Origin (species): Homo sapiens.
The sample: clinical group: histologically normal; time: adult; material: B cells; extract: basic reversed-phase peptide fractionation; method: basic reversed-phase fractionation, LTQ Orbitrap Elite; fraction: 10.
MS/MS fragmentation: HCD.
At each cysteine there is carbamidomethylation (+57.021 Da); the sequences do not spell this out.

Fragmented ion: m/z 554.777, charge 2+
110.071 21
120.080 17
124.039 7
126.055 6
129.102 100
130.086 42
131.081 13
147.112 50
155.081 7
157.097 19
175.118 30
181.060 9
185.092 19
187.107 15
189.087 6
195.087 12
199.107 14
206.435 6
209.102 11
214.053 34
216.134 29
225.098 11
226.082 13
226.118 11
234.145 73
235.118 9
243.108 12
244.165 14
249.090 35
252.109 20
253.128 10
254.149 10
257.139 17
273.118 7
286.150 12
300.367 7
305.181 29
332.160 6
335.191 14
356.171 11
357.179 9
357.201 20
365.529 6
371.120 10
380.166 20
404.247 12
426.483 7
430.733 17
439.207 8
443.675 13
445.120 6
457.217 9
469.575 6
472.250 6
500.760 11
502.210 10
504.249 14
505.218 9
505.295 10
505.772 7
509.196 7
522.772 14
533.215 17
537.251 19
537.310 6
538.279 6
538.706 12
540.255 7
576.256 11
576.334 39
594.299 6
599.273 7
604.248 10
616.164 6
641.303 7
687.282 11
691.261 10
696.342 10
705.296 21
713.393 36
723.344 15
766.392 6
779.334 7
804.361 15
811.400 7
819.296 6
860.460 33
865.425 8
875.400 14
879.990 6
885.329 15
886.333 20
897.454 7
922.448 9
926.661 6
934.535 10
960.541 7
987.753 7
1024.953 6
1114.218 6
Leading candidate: TM(ox)FHATVASK
Conf.: confident
PTMs: oxidation on M2
Formula: C48H77N13O15S
Calculated monoisotopic mass: 1107.5383 Da
Matched intensity: 52%
Backbone bonds with an ion: 9 of 9
Source protein: Myeloid cell nuclear differentiation antigen (MNDA, P41218)
Protein positions: 234-243
Protein's organism: Homo sapiens
Observed mass: 1107.539 Da
Stretches of unproven order: none
Annotation: y1 147.112, y2 234.145, y3 305.181, y4 404.247, y5 505.295, y6 576.334, y7 713.393, y7++ 357.201, y8 860.460, y8++ 430.733, y9++ 504.249, b2 249.090, b4 533.215, b5 604.248, b6 705.296, b7 804.361, b8 875.400, y1-H2O 129.102, y1-NH3 130.086, y2-H2O 216.134, y9-CH4SO++ 472.250, b2-CH4SO 185.092, b3-CH4SO 332.160, b5-CH4SO 540.255, b6-CH4SO 641.303, b6-H2O 687.282, a4 505.218, a5 576.256, p-CH4SO++ 522.772, FHA internal 356.171, FHAT internal 457.217, Imm-H 110.071, Imm-F 120.080